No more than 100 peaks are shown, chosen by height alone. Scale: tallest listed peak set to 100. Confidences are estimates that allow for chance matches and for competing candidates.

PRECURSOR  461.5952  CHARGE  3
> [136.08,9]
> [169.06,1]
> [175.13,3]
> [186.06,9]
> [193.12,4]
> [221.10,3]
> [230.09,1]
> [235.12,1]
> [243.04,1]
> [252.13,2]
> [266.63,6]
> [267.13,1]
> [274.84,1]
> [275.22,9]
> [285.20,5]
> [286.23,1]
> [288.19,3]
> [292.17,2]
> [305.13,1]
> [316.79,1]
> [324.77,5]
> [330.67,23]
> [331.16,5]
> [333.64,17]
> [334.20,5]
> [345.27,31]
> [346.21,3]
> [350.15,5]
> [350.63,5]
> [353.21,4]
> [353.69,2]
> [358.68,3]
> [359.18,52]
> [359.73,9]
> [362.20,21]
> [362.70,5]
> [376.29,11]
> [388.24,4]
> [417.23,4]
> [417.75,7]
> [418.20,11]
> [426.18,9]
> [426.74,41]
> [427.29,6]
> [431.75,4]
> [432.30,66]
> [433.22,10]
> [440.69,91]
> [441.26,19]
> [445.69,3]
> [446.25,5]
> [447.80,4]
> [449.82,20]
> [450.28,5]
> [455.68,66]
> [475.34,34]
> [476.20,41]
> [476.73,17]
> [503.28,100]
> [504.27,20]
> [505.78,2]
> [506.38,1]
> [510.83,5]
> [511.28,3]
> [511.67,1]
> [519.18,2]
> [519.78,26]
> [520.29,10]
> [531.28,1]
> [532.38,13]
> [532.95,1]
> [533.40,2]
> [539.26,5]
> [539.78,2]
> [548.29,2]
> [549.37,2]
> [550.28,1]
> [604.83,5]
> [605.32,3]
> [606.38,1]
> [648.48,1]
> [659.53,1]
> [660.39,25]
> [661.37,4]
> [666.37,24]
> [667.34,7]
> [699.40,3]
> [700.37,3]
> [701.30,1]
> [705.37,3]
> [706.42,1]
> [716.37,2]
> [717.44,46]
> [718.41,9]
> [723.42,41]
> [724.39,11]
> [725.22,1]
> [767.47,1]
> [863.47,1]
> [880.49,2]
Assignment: [+304.2071]-AVGQGYASGLR 0.99
Modifications: a TMTpro tag on the N-terminus | Molecular formula: C54[13C]7H100N16[15N]2O18 | Monoisotopic mass: 1381.7639 Da | Precursor error: -0.1 ppm | Intensity explained: 69% | Bonds covered: 10 of 10 | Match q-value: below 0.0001 | Observed mass: 1381.764 Da | Order not fixed by the main ion series: none
Assignments: 136.08 is imm(Y); 175.13 is y1; 288.19 is y2; 333.64 is y6 2+; 345.27 is y3; 359.18 is b5 2+; 362.20 is y7 2+; 376.29 is b1; 426.18 is y8 2+; 432.30 is y4; 433.22 is y4 isotope; 440.69 is b6 2+; 455.68 is parent-H2O 3+; 475.34 is b2; 476.20 is b7 2+; 503.28 is y5; 519.78 is b8 2+; 532.38 is b3; 548.29 is b9 2+; 604.83 is b10 2+; 660.39 is b4; 661.37 is b4 isotope; 666.37 is y6; 667.34 is y6 isotope; 699.40 is b5-H2O; 705.37 is y7-H2O; 706.42 is y7-H2O isotope; 717.44 is b5; 718.41 is b5 isotope; 723.42 is y7; 724.39 is y7 isotope

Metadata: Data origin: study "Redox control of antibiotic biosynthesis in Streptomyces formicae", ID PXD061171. The sample was taken from Streptomyces formicae. The sample: material: whole-cell biomass; medium: SFM agar; time: 5 days growth. The protease here was trypsin. Fragment spectra were generated by CID and measured on Orbitrap Eclipse. Fragments were measured at unit resolution, so match them within 0.5 m/z.